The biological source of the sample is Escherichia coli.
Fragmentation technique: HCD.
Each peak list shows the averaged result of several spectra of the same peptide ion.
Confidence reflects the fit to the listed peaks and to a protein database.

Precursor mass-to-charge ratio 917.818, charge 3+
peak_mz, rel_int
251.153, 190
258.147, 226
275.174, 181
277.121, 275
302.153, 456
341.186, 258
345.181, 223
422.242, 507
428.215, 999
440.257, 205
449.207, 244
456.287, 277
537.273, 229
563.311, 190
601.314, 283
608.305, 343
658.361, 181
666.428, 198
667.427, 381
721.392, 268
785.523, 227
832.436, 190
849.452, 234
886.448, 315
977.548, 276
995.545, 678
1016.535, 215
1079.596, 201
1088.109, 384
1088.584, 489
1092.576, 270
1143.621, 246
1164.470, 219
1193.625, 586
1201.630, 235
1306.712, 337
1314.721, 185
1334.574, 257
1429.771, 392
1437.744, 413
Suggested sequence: ATFEQGKPTQLLMLTDKQIADFQK
P(correct): 99%
Not ruled out: none close
PTMs: none; Chemical formula: C123H199N31O38S; Explained intensity: 70%
Peak annotations: 275.174 is y2, 422.242 is y3, 537.273 is y4, 608.305 is y5, 721.392 is y6, 849.452 is y7, 977.548 is y8, 1092.576 is y9, 1193.625 is y10, 1306.712 is y11, 1437.744 is y12, 995.545 is y17++, 1088.109 is y19++, 449.207 is b4, 1201.630 is b11, 601.314 is b11++, 1314.721 is b12, 258.147 is y2-NH3, 1079.596 is y19-NH3++, 1143.621 is y20-NH3++, 302.153 is b3-H2O, 277.121 is internal FE, 345.181 is internal TDK, 428.215 is internal QIAD, 440.257 is internal PTQL, 456.287 is internal TQLL